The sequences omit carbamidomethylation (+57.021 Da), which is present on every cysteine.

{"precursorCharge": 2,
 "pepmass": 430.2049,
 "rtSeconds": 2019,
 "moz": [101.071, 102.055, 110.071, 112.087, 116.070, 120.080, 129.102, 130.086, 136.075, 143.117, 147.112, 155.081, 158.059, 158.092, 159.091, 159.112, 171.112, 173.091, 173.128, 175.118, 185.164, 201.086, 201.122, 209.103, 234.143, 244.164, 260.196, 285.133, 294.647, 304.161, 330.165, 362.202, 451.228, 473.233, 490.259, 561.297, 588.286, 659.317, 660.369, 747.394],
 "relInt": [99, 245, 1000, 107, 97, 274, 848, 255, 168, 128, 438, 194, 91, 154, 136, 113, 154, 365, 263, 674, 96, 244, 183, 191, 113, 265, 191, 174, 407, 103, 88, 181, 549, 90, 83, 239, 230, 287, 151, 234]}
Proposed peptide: AEAHFER
Estimated confidence: 99%
Alternative assignments: n/a
Elemental formula: C37H54N12O12
Intensity explained: 51%
Measured neutral mass: 858.395 Da
Stretches of unproven order: A1-E2
Matched peaks: 102.055 (E immonium), 110.071 (H immonium), 112.087 (R-NH3 immonium), 120.080 (F immonium), 158.092 (y1-NH3), 173.091 (a2), 175.118 (y1), 201.086 (b2), 209.103 (internal AH), 285.133 (internal HF), 294.647 (y4++), 304.161 (y2), 330.165 (y5++), 451.228 (y3), 588.286 (y4), 659.317 (y5)
Probable second peptide in the scan: ISVAQGASK [z=2] - 147.112 (y1), 201.122 (b2), 234.143 (y2), 362.202 (y4), 490.259 (y5), 561.297 (y6), 660.369 (y7), 747.394 (y8)

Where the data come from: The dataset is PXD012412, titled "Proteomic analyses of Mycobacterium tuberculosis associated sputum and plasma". Species in the dataset: Mycobacterium tuberculosis and Homo sapiens. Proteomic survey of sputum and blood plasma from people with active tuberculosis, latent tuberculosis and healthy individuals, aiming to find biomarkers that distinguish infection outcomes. Recorded for this sample: extract: FASP tryptic digest. The digest was prepared with trypsin. Spectra were recorded on Q Exactive using HCD fragmentation.